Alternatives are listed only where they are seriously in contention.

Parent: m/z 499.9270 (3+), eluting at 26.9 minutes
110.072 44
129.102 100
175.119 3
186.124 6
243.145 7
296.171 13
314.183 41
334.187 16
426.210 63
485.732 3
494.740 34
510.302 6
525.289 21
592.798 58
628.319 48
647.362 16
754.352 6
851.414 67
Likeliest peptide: GGKAPVHPNDHVNR
Est. probability: 0.99
Close rivals: n/a
Mods: none
Chemical formula: C63H100N24O19
Mass error: -0.3 ppm
Intensity explained: 82%
Backbone bonds with an ion: 7 of 13
From protein: Fumarate hydratase class II (fumC, Q88M20)
Position in protein: 121-134
Taxon: Pseudomonas putida
Precursor neutral mass: 1496.759 Da
Assigned peaks:
mz,ion
175.119,y1
525.289,y4
754.352,y6
851.414,y7
426.210,y7++
494.740,y8++
592.798,y10++
628.319,y11++
243.145,b3
314.183,b4
510.302,b6
647.362,b7
485.732,y8-H2O++
296.171,b4-H2O
186.124,internal GK
334.187,internal PVH
110.072,immonium H

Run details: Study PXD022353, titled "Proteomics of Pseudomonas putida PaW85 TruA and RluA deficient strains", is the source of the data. Organism: Pseudomonas putida KT2440. Recorded for this sample: strain: PaW85 (KT2440 isogenic); material: whole cells; genotype: wild type; medium: M9 glucose + casamino acids; time: mid-log phase. enzyme=trypsin. These spectra were measured on LTQ Orbitrap XL.